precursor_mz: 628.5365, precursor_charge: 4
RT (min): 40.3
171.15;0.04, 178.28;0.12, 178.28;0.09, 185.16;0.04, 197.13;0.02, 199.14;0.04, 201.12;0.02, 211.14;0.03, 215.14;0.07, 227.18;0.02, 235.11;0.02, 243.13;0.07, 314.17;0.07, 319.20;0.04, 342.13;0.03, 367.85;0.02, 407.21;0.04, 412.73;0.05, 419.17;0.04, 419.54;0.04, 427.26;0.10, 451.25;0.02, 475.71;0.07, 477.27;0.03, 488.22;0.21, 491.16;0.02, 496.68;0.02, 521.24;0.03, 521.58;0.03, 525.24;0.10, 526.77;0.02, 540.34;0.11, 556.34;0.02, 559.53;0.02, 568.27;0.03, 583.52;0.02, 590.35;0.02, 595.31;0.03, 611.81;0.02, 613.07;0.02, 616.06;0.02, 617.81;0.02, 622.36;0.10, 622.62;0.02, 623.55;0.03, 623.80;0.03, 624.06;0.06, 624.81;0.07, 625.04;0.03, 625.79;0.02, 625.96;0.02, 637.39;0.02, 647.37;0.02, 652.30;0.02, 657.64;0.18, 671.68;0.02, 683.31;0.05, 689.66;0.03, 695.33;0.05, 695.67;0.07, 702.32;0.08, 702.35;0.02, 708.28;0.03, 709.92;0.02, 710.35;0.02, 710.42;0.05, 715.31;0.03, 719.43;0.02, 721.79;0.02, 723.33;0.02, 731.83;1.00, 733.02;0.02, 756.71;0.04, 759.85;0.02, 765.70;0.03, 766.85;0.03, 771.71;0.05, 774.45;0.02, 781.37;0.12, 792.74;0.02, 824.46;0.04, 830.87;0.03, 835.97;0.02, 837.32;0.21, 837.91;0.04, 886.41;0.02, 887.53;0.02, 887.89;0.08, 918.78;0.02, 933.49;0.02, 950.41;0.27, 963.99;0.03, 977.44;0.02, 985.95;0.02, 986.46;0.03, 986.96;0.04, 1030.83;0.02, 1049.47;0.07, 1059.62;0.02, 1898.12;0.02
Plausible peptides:
- M[Oxidation]HPYYEIVPDESIKEEGESDK 90%
Modifications: oxidation on M1; Calculated mass: 2510.1159 Da; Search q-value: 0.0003; Protein match: Uncharacterized protein YlbL (ylbL, O34470); Species: Bacillus subtilis; Precursor neutral mass: 2510.117 Da; Residues the ladder does not order: M1-Y5, E11-K21
Marked peaks: 625.79 y11^2 | 683.31 y12^2 | 731.83 y13^2 | 488.22 y13^3 | 781.37 y14^2 | 521.24 y14^3 | 837.91 y15^2 | 708.28 b5 | 837.32 b6 | 419.17 b6^2 | 950.41 b7 | 475.71 b7^2 | 1049.47 b8 | 525.24 b8^2 | 886.41 b7-CH4SO | 197.13 VP internal | 201.12 SI internal | 215.14 EI-CO internal | 243.13 EI internal | 342.13 PDE internal | 521.58 y14^3 iso1

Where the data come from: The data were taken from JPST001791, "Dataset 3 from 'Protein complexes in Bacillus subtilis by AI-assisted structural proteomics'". The sample comes from Bacillus subtilis subsp. subtilis str. 168. Conditions of this sample: strain: 168; material: cells, soluble proteome; treatment: in-cell crosslinking with DSSO; extract: crosslinked peptides enriched by cation exchange and size exclusion chromatography. The enzyme used for digestion was trypsin. The instrument in this experiment was Orbitrap Fusion Lumos.